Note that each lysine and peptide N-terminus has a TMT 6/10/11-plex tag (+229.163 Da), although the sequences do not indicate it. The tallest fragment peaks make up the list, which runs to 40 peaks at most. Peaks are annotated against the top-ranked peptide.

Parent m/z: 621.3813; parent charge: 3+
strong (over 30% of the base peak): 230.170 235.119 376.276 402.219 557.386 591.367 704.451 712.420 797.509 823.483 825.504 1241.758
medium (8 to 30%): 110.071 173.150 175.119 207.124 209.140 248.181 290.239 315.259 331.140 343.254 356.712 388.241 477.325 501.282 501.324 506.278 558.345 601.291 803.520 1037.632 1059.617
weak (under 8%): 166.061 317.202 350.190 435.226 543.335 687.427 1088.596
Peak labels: H immonium = 110.071, tag ion = 230.170, b1 = 317.202, y1 = 376.276, b2 = 388.241, y2 = 477.325, b3 = 501.324, b4 = 558.345, y3 = 591.367, y4-17 = 687.427, y4 = 704.451, b6 = 712.420, a7 = 797.509, y5 = 803.520, b7 = 825.504, y7 = 1037.632, b9 = 1059.617
Candidate: SALGPGIPHVINTK (prob. 0.99)
PTMs: only the fixed ones
Precursor error: +1.6 ppm
Bonds covered: 11 of 13

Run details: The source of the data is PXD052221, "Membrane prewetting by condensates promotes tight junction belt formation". The analysed material came from Canis lupus familiaris. Sample details: strain: MDCK-II. Protein digestion was performed with trypsin. Mass spectrometer used: Orbitrap Fusion Lumos.